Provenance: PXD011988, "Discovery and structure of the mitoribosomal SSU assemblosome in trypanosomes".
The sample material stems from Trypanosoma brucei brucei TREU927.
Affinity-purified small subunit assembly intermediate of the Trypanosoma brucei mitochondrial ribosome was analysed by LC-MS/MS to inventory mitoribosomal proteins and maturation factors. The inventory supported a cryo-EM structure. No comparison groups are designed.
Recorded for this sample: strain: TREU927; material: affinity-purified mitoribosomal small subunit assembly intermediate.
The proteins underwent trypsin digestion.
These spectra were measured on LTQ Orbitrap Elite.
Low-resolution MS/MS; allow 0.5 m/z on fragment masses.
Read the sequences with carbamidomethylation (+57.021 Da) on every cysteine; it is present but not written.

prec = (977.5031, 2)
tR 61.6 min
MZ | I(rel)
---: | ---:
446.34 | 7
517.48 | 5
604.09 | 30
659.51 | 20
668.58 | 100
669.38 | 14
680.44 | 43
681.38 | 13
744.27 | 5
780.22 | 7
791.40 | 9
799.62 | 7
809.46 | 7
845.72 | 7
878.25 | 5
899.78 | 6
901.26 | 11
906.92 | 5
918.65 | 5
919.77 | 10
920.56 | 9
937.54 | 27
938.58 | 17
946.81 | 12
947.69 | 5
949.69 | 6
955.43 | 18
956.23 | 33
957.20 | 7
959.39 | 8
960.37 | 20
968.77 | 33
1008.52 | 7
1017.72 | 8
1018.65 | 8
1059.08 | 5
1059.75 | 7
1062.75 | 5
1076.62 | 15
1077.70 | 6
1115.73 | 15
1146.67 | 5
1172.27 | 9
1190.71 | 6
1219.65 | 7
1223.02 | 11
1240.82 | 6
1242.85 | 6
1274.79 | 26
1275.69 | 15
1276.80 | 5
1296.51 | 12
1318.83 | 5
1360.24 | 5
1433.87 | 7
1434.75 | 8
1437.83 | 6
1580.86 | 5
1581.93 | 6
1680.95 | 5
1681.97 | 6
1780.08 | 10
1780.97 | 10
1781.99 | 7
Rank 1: GVTVFDELRQEYATAVR [99%]
Mods: none
Formula: C86H136N24O28
Mass error: -2.0 ppm
Share of listed intensity explained: 59%
Cleavages seen: 11 of 16
Protein match: Kinetoplast ribosomal PPR-repeat containing protein 3 (Tb04.3I12.210, Q583F7)
Protein positions: 491-507
Protein's organism: Trypanosoma brucei
Neutral mass: 1952.992 Da
Order not shown by the fragments: G1-V2, T3-V4, F5-D6, L8-R9, T14-A15
Peaks accounted for: 446.34 (y4), 517.48 (y5), 604.09 (y10(2+)), 659.51 (y11-H2O(2+)), 668.58 (y11(2+)), 680.44 (y6), 681.38 (y6 M+1), 791.40 (y7-H2O), 799.62 (y13(2+)), 809.46 (y7), 899.78 (y15(2+)), 937.54 (y8), 938.58 (y8 M+1), 968.77 (parent-H2O(2+)), 1017.72 (b9), 1076.62 (y9-NH3), 1077.70 (y9-NH3 M+1), 1274.79 (b11), 1275.69 (b11 M+1), 1318.83 (y11-NH3), 1433.87 (y12-NH3), 1434.75 (y12-NH3 M+1), 1437.83 (b12), 1580.86 (y13-NH3), 1581.93 (a14), 1680.95 (b15), 1780.08 (b16), 1780.97 (b16 M+1)